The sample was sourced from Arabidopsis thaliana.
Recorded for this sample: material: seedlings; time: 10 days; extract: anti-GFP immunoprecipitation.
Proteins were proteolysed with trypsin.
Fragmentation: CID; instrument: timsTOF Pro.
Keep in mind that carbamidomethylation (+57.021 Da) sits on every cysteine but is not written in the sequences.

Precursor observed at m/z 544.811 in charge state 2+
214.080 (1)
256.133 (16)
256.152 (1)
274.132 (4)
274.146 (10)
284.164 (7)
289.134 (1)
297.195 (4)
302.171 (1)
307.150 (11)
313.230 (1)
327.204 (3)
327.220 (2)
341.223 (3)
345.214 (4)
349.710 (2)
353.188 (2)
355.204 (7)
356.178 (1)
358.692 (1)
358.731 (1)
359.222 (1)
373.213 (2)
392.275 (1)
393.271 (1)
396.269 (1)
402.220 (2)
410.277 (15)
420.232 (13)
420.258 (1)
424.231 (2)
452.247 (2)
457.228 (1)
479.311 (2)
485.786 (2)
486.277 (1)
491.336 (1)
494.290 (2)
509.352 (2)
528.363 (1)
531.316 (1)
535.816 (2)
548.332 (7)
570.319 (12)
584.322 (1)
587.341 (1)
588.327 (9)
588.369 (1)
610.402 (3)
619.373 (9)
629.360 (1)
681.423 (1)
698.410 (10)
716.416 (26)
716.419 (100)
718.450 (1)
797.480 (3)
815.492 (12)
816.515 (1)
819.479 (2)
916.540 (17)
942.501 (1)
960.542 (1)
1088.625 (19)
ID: TATVPAKLCK (confidence 99%)
Modifications: only the fixed ones
Intensity explained: 43%
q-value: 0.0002
Identified fragments: 307.150: y2 | 420.232: y3 | 548.332: y4 | 619.373: y5 | 716.416: y6 | 815.492: y7 | 916.540: y8 | 494.290: y9^2+ | 274.146: b3 | 373.213: b4 | 942.501: b9 | 289.134: y2-18 | 402.220: y3-18 | 485.786: y9-17^2+ | 256.133: b3-18 | 355.204: b4-18 | 452.247: b5-18 | 535.816: parent-18^2+ | 1088.625: parent | 297.195: internal PAK